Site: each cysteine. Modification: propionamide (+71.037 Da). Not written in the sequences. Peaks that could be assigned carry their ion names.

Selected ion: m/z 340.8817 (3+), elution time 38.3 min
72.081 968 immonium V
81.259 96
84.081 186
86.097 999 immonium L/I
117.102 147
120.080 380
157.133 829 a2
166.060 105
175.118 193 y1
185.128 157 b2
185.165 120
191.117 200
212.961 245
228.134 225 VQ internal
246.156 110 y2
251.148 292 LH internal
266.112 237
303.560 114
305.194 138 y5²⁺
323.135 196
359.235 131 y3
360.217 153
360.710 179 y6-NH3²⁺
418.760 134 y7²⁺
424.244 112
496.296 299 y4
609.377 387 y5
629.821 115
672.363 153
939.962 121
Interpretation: ALVQLHLAR [almost certain, 99%]
Molecular formula: C46H81N15O11
Error: -0.7 ppm
Bonds covered: 6 of 8
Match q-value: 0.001
Protein match: F-box/LRR-repeat protein 15 (FBXL15, E1BNS0)
Position in protein: 53-61
Species: Bos taurus

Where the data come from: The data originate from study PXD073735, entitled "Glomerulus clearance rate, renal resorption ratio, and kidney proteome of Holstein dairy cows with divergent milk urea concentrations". The sample was taken from Bos taurus. Recorded for this sample: strain: German Holstein; material: kidney cortex and medulla; medium: total mixed ration, 15% crude protein. The digestion used trypsin. Acquisition instrument: Q Exactive HF.